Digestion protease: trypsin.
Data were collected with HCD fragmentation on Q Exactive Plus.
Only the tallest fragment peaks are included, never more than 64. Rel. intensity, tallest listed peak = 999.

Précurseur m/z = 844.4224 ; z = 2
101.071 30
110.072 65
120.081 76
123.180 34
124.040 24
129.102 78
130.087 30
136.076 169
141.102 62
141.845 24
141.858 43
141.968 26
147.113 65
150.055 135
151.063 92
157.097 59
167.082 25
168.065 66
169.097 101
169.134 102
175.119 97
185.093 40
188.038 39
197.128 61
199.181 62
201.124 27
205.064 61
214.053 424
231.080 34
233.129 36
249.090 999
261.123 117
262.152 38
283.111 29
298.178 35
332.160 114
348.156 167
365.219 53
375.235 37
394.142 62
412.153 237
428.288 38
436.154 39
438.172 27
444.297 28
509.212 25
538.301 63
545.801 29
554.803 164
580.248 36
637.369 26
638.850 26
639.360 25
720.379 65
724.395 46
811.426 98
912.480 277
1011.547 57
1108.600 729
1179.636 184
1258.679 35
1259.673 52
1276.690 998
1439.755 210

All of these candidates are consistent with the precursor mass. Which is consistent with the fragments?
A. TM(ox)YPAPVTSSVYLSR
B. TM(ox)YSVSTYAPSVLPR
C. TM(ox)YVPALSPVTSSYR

A, sequence TM(ox)YPAPVTSSVYLSR.

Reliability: 0.99
Labelled peaks: y1 at 175.119, y2 at 262.152, y3 at 375.235, y4 at 538.301, y5 at 637.369, y6 at 724.395, y7 at 811.426, y8 at 912.480, y9 at 1011.547, y10 at 1108.600, y10^2 at 554.803, y11 at 1179.636, y12 at 1276.690, y12^2 at 638.850, y13 at 1439.755, y13^2 at 720.379, b2 at 249.090, b3 at 412.153, b4 at 509.212, b5 at 580.248, y10-H2O^2 at 545.801, y12-H2O at 1258.679, y12-NH3 at 1259.673, b2-CH4SO at 185.093, b2-H2O at 231.080, b3-CH4SO at 348.156, b3-H2O at 394.142, int(PA-CO) at 141.102, int(PA) at 169.097, int(PV-CO) at 169.134, int(PV) at 197.128, int(VT) at 201.124, int(YP-CO) at 233.129, int(YP) at 261.123, int(PVT) at 298.178, int(YPA) at 332.160, int(PAPV) at 365.219, Imm-Y at 136.076